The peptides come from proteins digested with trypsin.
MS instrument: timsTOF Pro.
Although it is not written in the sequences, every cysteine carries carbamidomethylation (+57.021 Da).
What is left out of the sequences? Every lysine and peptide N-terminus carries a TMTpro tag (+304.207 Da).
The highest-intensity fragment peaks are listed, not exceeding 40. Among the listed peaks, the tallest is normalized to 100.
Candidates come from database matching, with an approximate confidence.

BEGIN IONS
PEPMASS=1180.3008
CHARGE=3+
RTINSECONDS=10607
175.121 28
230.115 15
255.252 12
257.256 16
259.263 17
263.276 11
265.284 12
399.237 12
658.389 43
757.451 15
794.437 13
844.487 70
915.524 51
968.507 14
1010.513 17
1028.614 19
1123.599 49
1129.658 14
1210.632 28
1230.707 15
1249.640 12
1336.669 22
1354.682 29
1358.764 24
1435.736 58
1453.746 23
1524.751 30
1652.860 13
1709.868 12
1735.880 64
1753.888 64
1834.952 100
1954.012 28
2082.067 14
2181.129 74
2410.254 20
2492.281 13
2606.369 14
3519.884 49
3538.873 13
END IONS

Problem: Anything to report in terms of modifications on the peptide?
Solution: No, none to report.

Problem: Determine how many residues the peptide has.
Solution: The peptide is 31 residues long.

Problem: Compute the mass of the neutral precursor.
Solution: Neutral mass = 3 × (m/z − 1.00728) = 3537.881 Da.

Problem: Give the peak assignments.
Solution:
175.12,y(1)
658.39,y(5)
757.45,y(6)
844.49,y(7)
915.52,y(8)
1028.61,y(9)
1129.66,y(10)
1230.71,y(11)
1358.76,y(12)
794.44,b(5)
1010.51,b(7)
1123.60,b(8)
1210.63,b(9)
1354.68,b(11)
1453.75,b(12)
1652.86,b(14)
1753.89,b(15)
1954.01,b(17)
2082.07,b(18)
2181.13,b(19)
2410.25,b(21)
1249.64,b(10)-18
1336.67,b(11)-18
1435.74,b(12)-18
1735.88,b(15)-18
1834.95,b(16)-18
2606.37,b(23)-18
3538.87,precursor
230.12,int. QT

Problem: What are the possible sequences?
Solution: MASSLSELSGSVAQTVTQVQTTLASVQELLR
Estimated probability: 0.99

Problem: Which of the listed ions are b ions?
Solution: b5, b7, b8, b9, b11, b12, b14, b15, b17, b18, b19 and b21.

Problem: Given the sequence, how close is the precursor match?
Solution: The deviation from the calculated m/z of 1180.3034 is -2.2 ppm.

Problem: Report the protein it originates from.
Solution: Peroxisomal membrane protein PEX14 (Pex14, A0A8C2N3Q5), residues 150 to 180 (not unique: other genes encoding it, 1).